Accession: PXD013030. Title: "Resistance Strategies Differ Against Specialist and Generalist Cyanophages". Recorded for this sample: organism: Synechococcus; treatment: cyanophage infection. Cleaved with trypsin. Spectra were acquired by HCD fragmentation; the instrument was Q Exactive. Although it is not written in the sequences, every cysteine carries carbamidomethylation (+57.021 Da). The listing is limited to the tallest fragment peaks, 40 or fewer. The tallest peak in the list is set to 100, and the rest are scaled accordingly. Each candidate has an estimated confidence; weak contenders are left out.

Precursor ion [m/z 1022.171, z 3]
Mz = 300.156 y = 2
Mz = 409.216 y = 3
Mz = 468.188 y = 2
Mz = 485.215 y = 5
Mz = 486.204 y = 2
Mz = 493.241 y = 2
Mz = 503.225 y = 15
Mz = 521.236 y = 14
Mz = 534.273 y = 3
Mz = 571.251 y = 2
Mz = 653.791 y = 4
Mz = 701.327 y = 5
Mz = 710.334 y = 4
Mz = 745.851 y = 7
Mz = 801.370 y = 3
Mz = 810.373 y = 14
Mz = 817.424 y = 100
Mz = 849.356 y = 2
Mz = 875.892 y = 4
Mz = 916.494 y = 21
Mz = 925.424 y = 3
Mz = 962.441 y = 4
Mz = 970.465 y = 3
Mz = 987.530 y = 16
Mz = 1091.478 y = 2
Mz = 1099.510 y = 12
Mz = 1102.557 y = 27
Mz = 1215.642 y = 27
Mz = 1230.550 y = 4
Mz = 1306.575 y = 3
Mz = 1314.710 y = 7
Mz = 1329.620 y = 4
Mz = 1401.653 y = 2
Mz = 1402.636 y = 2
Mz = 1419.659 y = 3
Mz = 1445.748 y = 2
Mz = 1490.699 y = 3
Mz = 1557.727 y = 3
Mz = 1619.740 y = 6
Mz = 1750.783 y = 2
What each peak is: y(4)+ = 534.273, y(7)+ = 817.424, y(7)++ = 409.216, y(8)+ = 916.494, y(9)+ = 987.530, y(10)+ = 1102.557, y(11)+ = 1215.642, y(12)+ = 1314.710, y(13)+ = 1445.748, b(6)+ = 521.236, b(9)+ = 849.356, b(10)+ = 962.441, b(11)+ = 1091.478, b(13)+ = 1306.575, b(14)+ = 1419.659, b(15)+ = 1490.699, b(16)+ = 1619.740, b(17)+ = 1750.783, b(6)-H2O+ = 503.225, b(14)-H2O+ = 1401.653, b(14)-NH3+ = 1402.636, a(6)+ = 493.241, int IDA = 300.156, int PCALE = 571.251
ID: GTSFGAPCALENTLAEMVIDAVPSVEMVR
Est. probability: 99%
Modifications: only the fixed ones
Share of listed intensity explained: 77%
Backbone bonds with an ion: 15 of 28
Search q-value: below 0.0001
Observed mass: 3063.491 Da